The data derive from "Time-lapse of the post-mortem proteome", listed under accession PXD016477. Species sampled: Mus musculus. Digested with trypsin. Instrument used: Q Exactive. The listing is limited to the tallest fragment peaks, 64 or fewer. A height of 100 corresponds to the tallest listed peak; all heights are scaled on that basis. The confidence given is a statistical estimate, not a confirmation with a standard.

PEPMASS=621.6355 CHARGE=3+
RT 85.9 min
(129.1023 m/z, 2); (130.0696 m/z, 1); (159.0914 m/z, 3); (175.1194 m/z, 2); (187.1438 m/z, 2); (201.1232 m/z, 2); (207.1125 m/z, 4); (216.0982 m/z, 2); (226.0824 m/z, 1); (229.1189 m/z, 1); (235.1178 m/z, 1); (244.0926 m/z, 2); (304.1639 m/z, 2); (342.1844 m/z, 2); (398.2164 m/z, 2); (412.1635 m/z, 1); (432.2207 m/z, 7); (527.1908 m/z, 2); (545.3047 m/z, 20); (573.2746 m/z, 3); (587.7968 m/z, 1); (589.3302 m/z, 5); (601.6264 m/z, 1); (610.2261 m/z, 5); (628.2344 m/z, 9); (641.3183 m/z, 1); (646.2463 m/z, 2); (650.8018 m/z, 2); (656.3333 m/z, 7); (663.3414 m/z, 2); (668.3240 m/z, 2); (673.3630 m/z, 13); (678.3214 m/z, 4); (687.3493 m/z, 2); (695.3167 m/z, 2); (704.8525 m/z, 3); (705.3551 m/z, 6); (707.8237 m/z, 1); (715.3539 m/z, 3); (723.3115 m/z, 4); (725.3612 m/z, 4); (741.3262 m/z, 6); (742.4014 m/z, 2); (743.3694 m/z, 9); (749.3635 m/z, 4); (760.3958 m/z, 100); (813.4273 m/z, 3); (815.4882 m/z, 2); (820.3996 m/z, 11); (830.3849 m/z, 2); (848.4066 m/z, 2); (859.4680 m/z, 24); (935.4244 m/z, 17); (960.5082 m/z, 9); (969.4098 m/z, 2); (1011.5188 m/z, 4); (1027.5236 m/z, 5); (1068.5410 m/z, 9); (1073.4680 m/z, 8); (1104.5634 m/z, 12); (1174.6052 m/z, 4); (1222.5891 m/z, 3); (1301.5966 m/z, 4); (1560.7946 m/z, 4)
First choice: ENWDTLGSTVSQLQER
Est. probability: 99%
Runners-up: none close
PTMs: none | Formula: C78H123N23O30 | Precursor mass error: +2.2 ppm | Intensity explained: 60% | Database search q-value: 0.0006 | Protein: Apolipoprotein A-I (Apoa1, Q00623) | Residues: 71-86 | Taxon: Mus musculus | Order not fixed by the main ion series: E1-N2, W3-T5, G7-S8
Fragment annotation:
m/z 159.0914: immonium W
m/z 175.1194: y1
m/z 201.1232: internal TV
m/z 216.0982: a2
m/z 226.0824: b2-H2O
m/z 244.0926: b2
m/z 304.1639: y2
m/z 412.1635: b3-H2O
m/z 432.2207: y3
m/z 527.1908: b4-H2O
m/z 545.3047: y4
m/z 628.2344: b5-H2O
m/z 646.2463: b5
m/z 656.3333: y5-NH3
m/z 673.3630: y5
m/z 741.3262: b6-H2O
m/z 743.3694: y6-NH3
m/z 760.3958: y6
m/z 859.4680: y7
m/z 960.5082: y8
m/z 1104.5634: y10